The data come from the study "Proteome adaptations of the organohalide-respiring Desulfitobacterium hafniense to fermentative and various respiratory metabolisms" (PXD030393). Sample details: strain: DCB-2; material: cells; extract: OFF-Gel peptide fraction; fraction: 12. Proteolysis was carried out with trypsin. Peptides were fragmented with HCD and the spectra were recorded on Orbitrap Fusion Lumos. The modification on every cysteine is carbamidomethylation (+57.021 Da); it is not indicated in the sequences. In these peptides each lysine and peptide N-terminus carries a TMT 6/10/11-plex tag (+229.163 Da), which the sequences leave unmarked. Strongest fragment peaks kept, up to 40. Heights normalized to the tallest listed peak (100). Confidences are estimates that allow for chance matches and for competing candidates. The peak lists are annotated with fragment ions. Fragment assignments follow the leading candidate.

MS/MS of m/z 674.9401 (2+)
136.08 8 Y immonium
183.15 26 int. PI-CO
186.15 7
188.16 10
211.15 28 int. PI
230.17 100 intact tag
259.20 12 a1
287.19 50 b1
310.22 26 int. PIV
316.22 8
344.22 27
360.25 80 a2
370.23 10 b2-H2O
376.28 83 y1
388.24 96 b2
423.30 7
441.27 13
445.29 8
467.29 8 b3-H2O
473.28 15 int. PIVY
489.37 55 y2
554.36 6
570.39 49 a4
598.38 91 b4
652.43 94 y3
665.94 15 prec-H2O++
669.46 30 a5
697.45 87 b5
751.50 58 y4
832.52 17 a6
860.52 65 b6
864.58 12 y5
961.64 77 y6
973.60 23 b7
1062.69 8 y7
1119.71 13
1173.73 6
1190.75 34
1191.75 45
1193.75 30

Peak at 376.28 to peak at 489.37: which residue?
The residue matching the gap of 113.09 is leucine or isoleucine (L/I), residue mass 113.08.

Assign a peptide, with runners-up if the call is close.
GTPIVYIK, probability 99%

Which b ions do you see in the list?
b1, b2, b4, b5, b6 and b7.

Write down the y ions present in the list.
y1, y2, y3, y4, y5, y6 and y7.

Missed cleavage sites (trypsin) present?
It has none.

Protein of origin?
Coenzyme F420:L-glutamate ligase-like domain-containing protein (Dhaf_4913, B8G0H1), residues 381 to 388.